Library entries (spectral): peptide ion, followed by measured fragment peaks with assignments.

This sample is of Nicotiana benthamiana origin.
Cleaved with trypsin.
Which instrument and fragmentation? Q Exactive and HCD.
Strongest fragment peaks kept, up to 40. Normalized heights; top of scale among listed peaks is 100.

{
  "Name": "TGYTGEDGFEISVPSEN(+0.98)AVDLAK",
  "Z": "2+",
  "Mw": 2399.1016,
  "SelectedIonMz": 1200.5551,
  "ms2": [[169.0965, 5], [226.1184, 18], [240.1330, 6], [339.2021, 6], [403.1478, 5, "internal TGED"], [423.1859, 5, "b_4"], [424.2196, 6], [446.2603, 7, "y_4"], [545.3289, 6, "y_5"], [616.3643, 18, "y_6"], [714.2962, 10], [724.2811, 4, "b_7"], [731.3911, 14, "y_7"], [831.4449, 5], [910.3542, 5, "b_9-H2O"], [918.5396, 26], [1026.5072, 5, "y_10-H2O"], [1039.3954, 7, "b_10-H2O"], [1043.5334, 10], [1044.5184, 100, "y_10"], [1057.4180, 8, "b_10"], [1063.5656, 5], [1132.5406, 7], [1135.1362, 30], [1143.5775, 10, "y_11"], [1153.4856, 5], [1170.5016, 7, "b_11"], [1230.6256, 32, "y_12"], [1304.2244, 8], [1304.7424, 9], [1338.5703, 5, "b_13-H2O"], [1339.5913, 6], [1343.7046, 13, "y_13"], [1351.7240, 8], [1438.8325, 6], [1439.8340, 7], [1472.7462, 12, "y_14"], [1677.8876, 11], [1791.8618, 4, "y_17"], [1846.0454, 8]]
}
Conf.: 0.99

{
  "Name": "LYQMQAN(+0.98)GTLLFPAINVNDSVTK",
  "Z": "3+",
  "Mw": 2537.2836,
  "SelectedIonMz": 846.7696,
  "ms2": [[159.0910, 6], [169.0970, 24, "internal PA"], [175.1179, 5], [228.1340, 4, "internal IN"], [245.1285, 5, "internal FP"], [248.1601, 8, "y_2"], [249.1590, 7, "a_2"], [396.2242, 7, "internal PAIN"], [405.2124, 13, "b_3"], [434.2610, 7, "y_4"], [495.2950, 4, "internal PAINV"], [579.3104, 35, "y_11++"], [652.8461, 11, "y_12++"], [663.3306, 16, "y_6"], [664.3218, 8], [724.3620, 6], [735.3459, 9, "b_6"], [762.3990, 13, "y_7"], [876.4404, 43, "y_8"], [910.4534, 4], [989.5227, 22, "y_9"], [990.4578, 9], [990.5538, 10], [991.4360, 6], [1008.4483, 10, "b_9"], [1060.5648, 19, "y_10"], [1103.5221, 13, "b_10-H2O"], [1104.5094, 8, "b_10-NH3"], [1105.5333, 5], [1121.5314, 12, "b_10"], [1128.5675, 7], [1129.5494, 5], [1139.6006, 4, "y_11-H2O"], [1140.5887, 7, "y_11-NH3"], [1157.6139, 100, "y_11"], [1216.5894, 6, "b_11-H2O"], [1234.6233, 10, "b_11"], [1235.5994, 6], [1237.5776, 6], [1304.6804, 14, "y_12"]]
}
Conf.: 0.95